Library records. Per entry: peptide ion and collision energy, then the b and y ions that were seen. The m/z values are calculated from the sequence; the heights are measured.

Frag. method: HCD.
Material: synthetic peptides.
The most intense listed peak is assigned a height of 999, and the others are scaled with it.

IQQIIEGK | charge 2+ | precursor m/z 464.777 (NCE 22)
147.11 9 (y1), 204.13 128 (y2), 242.15 608 (b2),
280.18 1 (y5(2+)), 333.18 109 (y3), 344.21 9 (y6(2+)),
370.21 125 (b3), 408.23 196 (y7(2+)), 446.26 135 (y4),
483.29 60 (b4), 559.34 182 (y5), 596.38 21 (b5),
687.40 999 (y6), 725.42 27 (b6), 815.46 174 (y7)

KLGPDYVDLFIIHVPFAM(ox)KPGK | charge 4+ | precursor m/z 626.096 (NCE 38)
147.11 116 (y1), 204.13 118 (y2), 242.19 81 (b2),
299.21 67 (b3), 301.19 763 (y3), 324.18 25 (y6(2+)),
376.54 23 (y10(3+)), 414.23 62 (y11(3+)), 429.28 165 (y4),
444.73 26 (b8(2+)), 446.24 149 (y8(2+)), 495.78 35 (y9(2+)),
511.29 829 (b5), 564.31 108 (y10(2+)), 576.32 91 (y5),
620.85 76 (y11(2+)), 674.35 991 (b6), 677.39 87 (y12(2+)),
750.92 141 (y13(2+)), 756.42 29 (b13(2+)), 773.42 132 (b7),
794.42 65 (y7), 807.47 38 (y14(2+)), 864.98 62 (y15(2+)),
888.45 597 (b8), 891.48 999 (y8), 990.54 183 (y9),
1001.53 155 (b9), 1127.60 109 (y10), 1130.60 20 (y20(2+)),
1148.60 82 (b10), 1240.69 46 (y11), 1261.68 30 (b11),
1374.77 20 (b12)

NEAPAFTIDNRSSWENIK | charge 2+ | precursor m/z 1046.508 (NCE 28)
147.11 85 (y1), 244.09 337 (b2), 260.20 82 (y2),
315.13 234 (b3), 374.24 120 (y3), 795.37 102 (b14(2+)),
889.45 999 (y15(2+)), 916.91 123 (b16(2+)), 924.97 675 (y16(2+)),
959.45 114 (b9), 973.46 260 (b17(2+)), 1133.57 284 (y9),
1462.73 103 (y12)

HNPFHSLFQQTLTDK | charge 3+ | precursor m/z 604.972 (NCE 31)
147.11 252 (y1), 252.11 964 (b2), 262.14 264 (y2),
317.15 594 (b5(2+)), 360.66 999 (b6(2+)), 363.19 350 (y3),
417.21 333 (b7(2+)), 476.27 162 (y4), 490.74 192 (b8(2+)),
496.23 434 (b4), 554.77 189 (b9(2+)), 577.32 267 (y5),
618.80 144 (b10(2+)), 633.29 166 (b5), 659.34 237 (y11(2+)),
669.32 116 (b11(2+)), 705.38 300 (y6), 720.32 103 (b6),
725.86 21 (b12(2+)), 732.88 24 (y12(2+)), 776.39 19 (b13(2+)),
781.40 394 (y13(2+)), 833.44 386 (y7), 838.43 198 (y14(2+)),
980.50 832 (y8), 1093.59 225 (y9), 1108.53 26 (b9),
1180.62 276 (y10), 1317.68 74 (y11)

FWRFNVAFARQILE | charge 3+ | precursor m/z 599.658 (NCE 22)
148.06 388 (y1), 261.14 245 (y2), 334.15 7 (b2),
365.22 11 (y6(2+)), 374.23 6 (y3), 376.19 27 (b5(2+)),
425.72 152 (b6(2+)), 438.75 62 (y7(2+)), 461.24 155 (b7(2+)),
474.27 20 (y8(2+)), 490.26 8 (b3), 502.29 6 (y4),
534.77 28 (b8(2+)), 570.29 9 (b9(2+)), 648.34 33 (b10(2+)),
658.39 44 (y5), 712.37 299 (b11(2+)), 729.43 123 (y6),
732.41 28 (y12(2+)), 751.37 49 (b5), 768.91 999 (b12(2+)),
825.45 876 (y13(2+)), 825.46 876 (b13(2+)), 850.44 76 (b6),
876.49 298 (y7), 921.47 77 (b7), 947.53 80 (y8),
1068.54 7 (b8)

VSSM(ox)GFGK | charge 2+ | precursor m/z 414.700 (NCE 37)
147.11 782 (y1), 187.11 357 (b2), 204.13 999 (y2),
351.20 375 (y3), 408.22 885 (y4), 555.26 132 (y5),
642.29 291 (y6), 729.32 372 (y7)

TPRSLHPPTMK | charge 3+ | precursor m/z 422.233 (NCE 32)
147.11 927 (y1), 278.15 245 (y2), 287.16 820 (y5(2+)),
346.70 335 (b6(2+)), 395.22 212 (b7(2+)), 476.25 718 (y4),
494.27 255 (b9(2+)), 555.32 604 (b5), 573.31 871 (y5),
692.38 999 (b6)

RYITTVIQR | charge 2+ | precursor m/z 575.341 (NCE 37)
175.12 999 (y1), 303.18 103 (y2), 320.17 32 (b2),
416.26 57 (y3), 433.26 29 (b3), 515.33 89 (y4),
534.30 54 (b4), 616.38 180 (y5), 635.35 405 (b5),
717.43 545 (y6), 734.42 878 (b6), 830.51 639 (y7),
847.50 485 (b7), 975.56 379 (b8), 993.57 883 (y8)

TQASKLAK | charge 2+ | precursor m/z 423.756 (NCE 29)
147.11 210 (y1), 218.15 104 (y2), 230.11 490 (b2),
301.15 62 (b3), 331.23 146 (y3), 373.23 59 (y7(2+)),
459.33 46 (y4), 546.36 189 (y5), 617.40 999 (y6),
629.36 32 (b6), 700.40 20 (b7), 745.46 48 (y7)

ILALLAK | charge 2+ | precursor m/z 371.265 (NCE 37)
147.11 508 (y1), 218.15 837 (y2), 227.18 331 (b2),
298.21 999 (b3), 331.23 445 (y3), 411.30 43 (b4),
444.32 152 (y4), 515.36 292 (y5), 628.44 134 (y6)

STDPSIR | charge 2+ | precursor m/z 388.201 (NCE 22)
175.12 46 (y1), 189.09 338 (b2), 236.65 81 (y4(2+)),
304.11 88 (b3), 344.68 41 (y6(2+)), 472.29 999 (y4),
587.31 666 (y5), 688.36 52 (y6)

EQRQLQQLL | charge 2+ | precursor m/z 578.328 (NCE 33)
132.10 224 (y1), 245.19 320 (y2), 258.11 43 (b2),
328.18 37 (b5(2+)), 373.24 30 (y3), 392.21 200 (b6(2+)),
414.21 135 (b3), 456.24 244 (b7(2+)), 512.78 67 (b8(2+)),
542.27 182 (b4), 655.35 503 (b5), 783.41 999 (b6),
898.55 113 (y7), 911.47 955 (b7), 1024.55 93 (b8)

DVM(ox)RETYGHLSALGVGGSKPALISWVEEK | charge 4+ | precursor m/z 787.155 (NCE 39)
147.11 511 (y1), 215.10 96 (b2), 276.16 406 (y2),
324.14 71 (b5(2+)), 405.20 345 (y3), 504.27 350 (y4),
518.24 63 (b4), 553.24 999 (b9(2+)), 609.78 460 (b10(2+)),
650.37 162 (y11(2+)), 653.30 670 (b11(2+)), 688.82 290 (b12(2+)),
691.35 162 (b20(3+)), 745.36 197 (b13(2+)), 748.33 81 (b6),
773.87 323 (b14(2+)), 777.38 673 (y6), 823.40 97 (b15(2+)),
890.46 276 (y7), 911.39 185 (b7), 968.41 754 (b8),
1003.55 224 (y8), 1105.47 124 (b9), 1171.64 431 (y10)

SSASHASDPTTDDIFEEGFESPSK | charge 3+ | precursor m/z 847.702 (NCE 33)
147.11 142 (y1), 175.07 47 (b2), 234.14 169 (y2),
246.11 10 (b3), 331.20 904 (y3), 372.15 22 (b8(2+)),
418.23 725 (y4), 420.68 37 (b9(2+)), 470.20 152 (b5),
471.20 98 (b10(2+)), 521.73 35 (b11(2+)), 541.24 263 (b6),
547.27 233 (y5), 578.76 15 (y10(2+)), 579.24 67 (b12(2+)),
628.27 223 (b7), 636.75 277 (b13(2+)), 693.29 67 (b14(2+)),
694.34 173 (y6), 743.30 999 (b8), 751.36 607 (y7),
766.83 18 (b15(2+)), 840.35 50 (b9), 880.40 453 (y8),
924.38 66 (b18(2+)), 941.40 190 (b10), 1009.45 401 (y9),
1156.52 615 (y10), 1272.50 573 (b13), 1384.63 48 (y12),
1385.58 173 (b14), 1499.65 46 (y13), 1532.65 18 (b15)